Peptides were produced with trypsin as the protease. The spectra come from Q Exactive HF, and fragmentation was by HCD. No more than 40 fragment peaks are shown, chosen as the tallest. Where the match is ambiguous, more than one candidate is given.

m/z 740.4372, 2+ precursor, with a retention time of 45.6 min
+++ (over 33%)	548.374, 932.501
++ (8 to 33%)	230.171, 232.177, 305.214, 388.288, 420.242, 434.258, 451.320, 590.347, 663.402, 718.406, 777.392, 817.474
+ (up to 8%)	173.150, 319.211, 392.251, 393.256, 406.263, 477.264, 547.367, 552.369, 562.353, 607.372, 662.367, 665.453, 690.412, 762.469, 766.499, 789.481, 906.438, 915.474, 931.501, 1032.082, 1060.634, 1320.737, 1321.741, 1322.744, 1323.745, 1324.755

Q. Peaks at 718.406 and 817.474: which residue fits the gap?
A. The match is valine (V): gap 99.068, residue mass 99.068.

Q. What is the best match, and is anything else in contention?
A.
1) [+304.2071]-DGLQVDPK[+304.2071]	confident

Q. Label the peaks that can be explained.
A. 548.374 y2 | 932.501 b6 | 718.406 b4 | 451.320 y1 | 420.242 b1 | 305.214 cleaved tag | 590.347 b3 | 817.474 b5 | 663.402 y3 | 562.353 a3 | 477.264 b2 | 690.412 a4 | 762.469 y4 | 392.251 a1 | 789.481 a5 | 1060.634 y7 | 915.474 b6-NH3
Probably mixed in: [+304.2071]-EIDDENK[+304.2071]TLTK[+304.2071] (3+), giving 552.369 y2 | 662.367 b3 | 665.453 y3 | 766.499 y4 | 777.392 b4 | 906.438 b5